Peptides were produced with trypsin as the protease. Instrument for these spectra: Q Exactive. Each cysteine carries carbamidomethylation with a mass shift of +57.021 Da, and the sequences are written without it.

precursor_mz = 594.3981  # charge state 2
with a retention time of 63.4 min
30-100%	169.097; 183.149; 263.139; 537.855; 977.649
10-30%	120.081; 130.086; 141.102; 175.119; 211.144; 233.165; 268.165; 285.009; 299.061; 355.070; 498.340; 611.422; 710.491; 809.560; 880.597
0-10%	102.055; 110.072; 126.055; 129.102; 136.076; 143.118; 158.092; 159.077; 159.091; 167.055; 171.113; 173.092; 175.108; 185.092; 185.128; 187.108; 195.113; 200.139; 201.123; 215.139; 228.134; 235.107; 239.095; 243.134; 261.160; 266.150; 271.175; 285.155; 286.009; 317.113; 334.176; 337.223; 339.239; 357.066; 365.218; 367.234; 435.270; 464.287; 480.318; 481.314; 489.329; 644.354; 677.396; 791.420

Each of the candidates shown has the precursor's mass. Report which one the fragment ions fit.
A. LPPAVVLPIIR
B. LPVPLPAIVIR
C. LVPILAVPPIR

A fits best.

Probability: 0.99
Fragment matches: 141.102 int PA-CO, 143.118 int AV-CO, 158.092 y1-NH3, 169.097 int PA, 171.113 int AV, 175.119 y1, 183.149 a2, 195.113 int PP, 211.144 b2, 266.150 int PPA, 268.165 int PAV, 271.175 y2-NH3, 365.218 int PPAV, 367.234 int PAVV, 464.287 int PPAVV, 480.318 int PAVVL, 481.314 y4-NH3, 489.329 y9^2, 498.340 y4, 537.855 y10^2, 611.422 y5, 710.491 y6, 809.560 y7, 880.597 y8, 977.649 y9